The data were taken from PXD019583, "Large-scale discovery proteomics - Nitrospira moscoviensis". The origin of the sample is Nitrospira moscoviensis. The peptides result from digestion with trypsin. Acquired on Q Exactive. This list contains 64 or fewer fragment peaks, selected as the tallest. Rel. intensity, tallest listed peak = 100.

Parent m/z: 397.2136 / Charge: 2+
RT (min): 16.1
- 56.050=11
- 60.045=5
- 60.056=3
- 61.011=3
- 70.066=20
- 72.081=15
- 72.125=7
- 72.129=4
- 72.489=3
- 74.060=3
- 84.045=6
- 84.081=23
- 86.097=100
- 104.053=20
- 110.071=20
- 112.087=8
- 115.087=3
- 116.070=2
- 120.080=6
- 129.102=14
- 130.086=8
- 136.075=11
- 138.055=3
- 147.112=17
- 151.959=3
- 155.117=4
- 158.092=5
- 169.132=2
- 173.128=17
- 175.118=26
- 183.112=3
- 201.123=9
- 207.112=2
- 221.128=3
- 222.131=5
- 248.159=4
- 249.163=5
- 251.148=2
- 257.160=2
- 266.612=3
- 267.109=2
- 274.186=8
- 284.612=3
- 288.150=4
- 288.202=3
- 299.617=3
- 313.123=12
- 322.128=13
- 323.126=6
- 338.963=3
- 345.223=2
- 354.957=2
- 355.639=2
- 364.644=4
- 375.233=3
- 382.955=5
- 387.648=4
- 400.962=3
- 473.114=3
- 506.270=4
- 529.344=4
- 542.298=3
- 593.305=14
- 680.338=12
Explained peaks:
* 60.05 = imm. S
* 72.08 = imm. V
* 74.06 = imm. T
* 86.10 = imm. L/I
* 104.05 = imm. M
* 112.09 = imm. R-NH3
* 158.09 = y1-NH3
* 173.13 = a2
* 175.12 = y1
* 183.11 = b2-H2O
* 201.12 = b2
* 257.16 = y2-NH3
* 274.19 = y2
* 375.23 = y3
* 506.27 = y4
* 593.31 = y5
* 680.34 = y6
Suggested sequence: LSSMTVR 0.99
Elemental formula: C32H60N10O11S; Monoisotopic mass: 792.4164 Da; Intensity explained: 48%; Cleavages seen: 6 of 6; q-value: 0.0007; From protein: Cytochrome c (NITMOv2_3980, A0A0K2GHM1); Protein positions: 135-141; Protein's organism: Nitrospira moscoviensis